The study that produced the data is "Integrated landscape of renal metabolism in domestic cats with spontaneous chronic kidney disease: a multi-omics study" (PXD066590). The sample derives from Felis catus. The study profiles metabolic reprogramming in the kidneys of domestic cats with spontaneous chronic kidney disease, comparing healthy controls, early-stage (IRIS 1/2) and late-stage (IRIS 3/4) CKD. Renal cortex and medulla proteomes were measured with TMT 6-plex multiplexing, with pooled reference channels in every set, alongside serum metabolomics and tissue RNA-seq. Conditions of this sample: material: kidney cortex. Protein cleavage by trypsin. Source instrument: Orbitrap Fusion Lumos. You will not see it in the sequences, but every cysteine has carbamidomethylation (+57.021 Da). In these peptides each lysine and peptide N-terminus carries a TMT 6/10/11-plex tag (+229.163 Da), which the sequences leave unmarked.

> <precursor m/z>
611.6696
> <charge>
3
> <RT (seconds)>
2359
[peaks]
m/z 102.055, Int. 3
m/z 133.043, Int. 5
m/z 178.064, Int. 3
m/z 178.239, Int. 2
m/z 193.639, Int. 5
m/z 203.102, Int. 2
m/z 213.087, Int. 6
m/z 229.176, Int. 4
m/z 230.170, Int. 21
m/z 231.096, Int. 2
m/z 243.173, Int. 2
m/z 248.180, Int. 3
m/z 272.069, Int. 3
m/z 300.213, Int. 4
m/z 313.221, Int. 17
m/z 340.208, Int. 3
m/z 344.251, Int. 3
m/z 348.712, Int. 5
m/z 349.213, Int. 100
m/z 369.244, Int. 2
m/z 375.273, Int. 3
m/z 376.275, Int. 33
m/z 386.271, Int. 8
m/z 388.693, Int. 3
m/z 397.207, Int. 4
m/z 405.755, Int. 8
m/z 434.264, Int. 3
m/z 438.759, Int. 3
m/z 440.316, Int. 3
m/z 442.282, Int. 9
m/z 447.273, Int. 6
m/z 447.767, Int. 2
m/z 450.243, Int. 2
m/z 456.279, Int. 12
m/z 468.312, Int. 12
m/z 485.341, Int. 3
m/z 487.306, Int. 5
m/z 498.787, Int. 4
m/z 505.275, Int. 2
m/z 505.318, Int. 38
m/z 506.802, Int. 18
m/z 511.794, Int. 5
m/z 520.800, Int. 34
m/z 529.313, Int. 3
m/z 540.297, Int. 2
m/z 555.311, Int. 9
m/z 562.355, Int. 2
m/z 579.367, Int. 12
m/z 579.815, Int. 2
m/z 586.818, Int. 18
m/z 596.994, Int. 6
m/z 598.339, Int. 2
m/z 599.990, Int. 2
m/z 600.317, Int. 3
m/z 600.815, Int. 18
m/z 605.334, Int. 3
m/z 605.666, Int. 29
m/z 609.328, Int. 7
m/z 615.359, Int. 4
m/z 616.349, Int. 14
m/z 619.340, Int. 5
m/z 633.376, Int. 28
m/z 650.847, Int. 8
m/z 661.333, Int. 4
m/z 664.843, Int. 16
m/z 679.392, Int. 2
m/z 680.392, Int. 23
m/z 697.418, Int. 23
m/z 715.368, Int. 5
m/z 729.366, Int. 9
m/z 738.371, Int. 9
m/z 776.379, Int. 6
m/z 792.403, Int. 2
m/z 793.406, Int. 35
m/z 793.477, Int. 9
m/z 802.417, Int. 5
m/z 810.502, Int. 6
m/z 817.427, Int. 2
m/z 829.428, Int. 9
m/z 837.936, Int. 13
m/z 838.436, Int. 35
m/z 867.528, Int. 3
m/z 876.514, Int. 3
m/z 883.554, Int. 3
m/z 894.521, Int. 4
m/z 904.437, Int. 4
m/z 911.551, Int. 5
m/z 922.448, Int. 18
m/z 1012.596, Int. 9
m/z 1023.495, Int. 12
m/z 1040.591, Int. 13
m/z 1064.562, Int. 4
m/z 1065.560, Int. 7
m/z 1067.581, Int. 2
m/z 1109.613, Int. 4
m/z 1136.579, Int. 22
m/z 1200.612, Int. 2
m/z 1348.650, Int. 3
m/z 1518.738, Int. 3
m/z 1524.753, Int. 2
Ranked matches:
1) RVPDITECQEK: firm
Modified residues: only the fixed ones | Mass error: +0.1 ppm | Protein: NADH dehydrogenase [ubiquinone] 1 beta subcomplex subunit 10 (NDUFB10, A0ABI7WCT0) | Residues: 64-74 | Observed mass: 1831.987 Da
Assigned peaks: 102.055 = imm E, 133.043 = imm C(cam), 193.639 = b1++, 203.102 = internal TE-CO, 213.087 = internal PD, 230.170 = whole tag, 231.096 = internal TE, 243.173 = b2++, 340.208 = b4-H2O++, 349.213 = b4++, 376.275 = y1, 386.271 = b1, 388.693 = y4-NH3++, 397.207 = y4++, 405.755 = b5++, 447.273 = b6-H2O++, 447.767 = b6-NH3++, 456.279 = b6++, 468.312 = b2-NH3, 485.341 = b2, 487.306 = y2-H2O, 505.318 = y2, 511.794 = b7-H2O++, 520.800 = b7++, 600.815 = b8++, 605.666 = precursor-H2O+++, 615.359 = y3-H2O, 616.349 = y3-NH3, 633.376 = y3, 664.843 = b9++, 680.392 = b4-NH3, 697.418 = b4, 715.368 = y10-H2O++, 729.366 = b10++, 776.379 = y4-NH3, 793.406 = y4, 793.477 = b5-NH3, 810.502 = b5, 883.554 = a6, 894.521 = b6-NH3, 904.437 = y5-H2O, 911.551 = b6, 922.448 = y5, 1012.596 = a7, 1023.495 = y6, 1040.591 = b7, 1136.579 = y7, 1200.612 = b8, 1348.650 = y9